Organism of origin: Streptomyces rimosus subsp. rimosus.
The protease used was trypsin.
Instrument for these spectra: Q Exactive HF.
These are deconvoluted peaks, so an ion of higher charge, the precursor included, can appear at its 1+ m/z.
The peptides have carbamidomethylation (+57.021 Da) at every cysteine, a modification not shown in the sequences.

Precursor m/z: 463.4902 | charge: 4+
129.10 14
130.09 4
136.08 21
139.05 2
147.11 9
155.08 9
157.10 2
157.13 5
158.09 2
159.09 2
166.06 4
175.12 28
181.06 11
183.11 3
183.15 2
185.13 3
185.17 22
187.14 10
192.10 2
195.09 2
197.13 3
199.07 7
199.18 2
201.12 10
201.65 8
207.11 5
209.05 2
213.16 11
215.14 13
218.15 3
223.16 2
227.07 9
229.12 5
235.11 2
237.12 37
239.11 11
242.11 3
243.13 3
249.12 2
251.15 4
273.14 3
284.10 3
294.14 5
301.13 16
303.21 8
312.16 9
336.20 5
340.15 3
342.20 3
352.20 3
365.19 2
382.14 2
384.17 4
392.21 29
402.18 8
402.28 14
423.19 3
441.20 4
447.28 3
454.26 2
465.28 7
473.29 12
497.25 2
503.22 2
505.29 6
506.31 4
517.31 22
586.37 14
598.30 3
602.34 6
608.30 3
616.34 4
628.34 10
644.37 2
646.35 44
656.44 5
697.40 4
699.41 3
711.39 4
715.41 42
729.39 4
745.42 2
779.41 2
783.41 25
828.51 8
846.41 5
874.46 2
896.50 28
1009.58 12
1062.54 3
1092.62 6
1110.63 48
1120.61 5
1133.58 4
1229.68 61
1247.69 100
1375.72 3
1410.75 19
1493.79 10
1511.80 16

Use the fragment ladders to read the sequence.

The uncharged mass of the precursor at m/z 463.4902 (4+) is 1849.932 Da.

Stepping through the y ions from the C-terminus, beginning from water plus a proton (19.018):
y1 175.12: +156.10 = R
y2 303.21: +128.09 = K
y3 402.28: +99.07 = V
y4 517.31: +115.03 = D
y5 646.35: +129.04 = E
y6 783.41: +137.06 = H
y7 896.50: +113.09 = L/I
y8 1009.58: +113.08 = L/I
y9 1110.63: +101.05 = T
y10 1247.69: +137.06 = H
y11 1410.75: +163.06 = Y
y12 1511.80: +101.05 = T
From: last y ion; to: whole peptide (MH+); difference: 339.14 = an unassigned stretch

b ions in order from the N-terminus, measured from a proton (1.007):
b ion 227.07: +226.06 = an unassigned stretch
b ion 441.20: +214.13 = a gap that fits L/I + T (order open)

From b 227.07, y 1511.80 and the neutral mass: 113.08 = L/I

These steps get as far as [226.06 Da]LTYHTLLHEDVKR, leaving the gaps open. Any L could be I.

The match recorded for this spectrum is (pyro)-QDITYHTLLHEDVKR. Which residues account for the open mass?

(pyro)-QD accounts for the 226.06 gap (calc. 226.059).
Peptide mass: 1849.932 Da (calculated).

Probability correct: 99%
Peak labels: 136.08: imm. Y, 158.09: y(1)-NH3, 175.12: y(1), 187.14: int IT-CO, 197.13: int IT-H2O, 199.07: a(2), 201.12: int DI-CO, 201.65: y(3)++, 209.05: b(2)-H2O, 215.14: int IT, 223.16: int LH-CO, 227.07: b(2), 229.12: int DI, 239.11: int HT, 251.15: int LH, 273.14: int YH-CO, 301.13: int YH, 303.21: y(2), 312.16: a(3), 352.20: int HTL, 382.14: int HED, 384.17: int TYH-H2O, 392.21: y(6)++, 402.18: int TYH, 402.28: y(3), 423.19: b(4)-H2O, 441.20: b(4), 503.22: int TYHT, 505.29: y(8)++, 517.31: y(4), 628.34: y(5)-H2O, 646.35: y(5), 783.41: y(6), 896.50: y(7), 1009.58: y(8), 1092.62: y(9)-H2O, 1110.63: y(9), 1229.68: y(10)-H2O, 1247.69: y(10), 1410.75: y(11), 1493.79: y(12)-H2O, 1511.80: y(12)